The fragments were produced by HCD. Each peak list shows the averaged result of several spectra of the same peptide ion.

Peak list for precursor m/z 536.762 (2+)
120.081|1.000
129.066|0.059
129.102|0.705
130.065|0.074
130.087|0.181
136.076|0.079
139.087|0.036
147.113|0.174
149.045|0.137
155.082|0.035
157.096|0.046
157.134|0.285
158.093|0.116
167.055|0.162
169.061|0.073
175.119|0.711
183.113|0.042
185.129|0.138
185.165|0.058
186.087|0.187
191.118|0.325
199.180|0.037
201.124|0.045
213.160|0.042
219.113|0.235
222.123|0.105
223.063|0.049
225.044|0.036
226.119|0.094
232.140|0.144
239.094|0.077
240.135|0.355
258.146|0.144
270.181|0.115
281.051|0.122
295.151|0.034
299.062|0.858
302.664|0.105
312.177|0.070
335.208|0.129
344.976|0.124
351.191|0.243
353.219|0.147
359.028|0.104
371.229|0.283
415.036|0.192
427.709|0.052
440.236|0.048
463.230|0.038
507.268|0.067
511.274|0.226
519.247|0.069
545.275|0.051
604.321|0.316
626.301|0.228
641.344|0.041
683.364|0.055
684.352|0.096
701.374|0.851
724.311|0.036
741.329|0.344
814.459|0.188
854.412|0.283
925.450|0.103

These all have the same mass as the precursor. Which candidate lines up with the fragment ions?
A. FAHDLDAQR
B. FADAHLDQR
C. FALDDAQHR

Choice C, FALDDAQHR.

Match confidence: 99%
Fragment matches:
m/z 120.081: Imm-F
m/z 158.093: y1-17
m/z 175.119: y1
m/z 191.118: a2
m/z 219.113: b2
m/z 295.151: y2-17
m/z 312.177: y2
m/z 427.709: y7^2+
m/z 440.236: y3
m/z 463.230: y8^2+
m/z 511.274: y4
m/z 626.301: y5
m/z 741.329: y6
m/z 854.412: y7
m/z 925.450: y8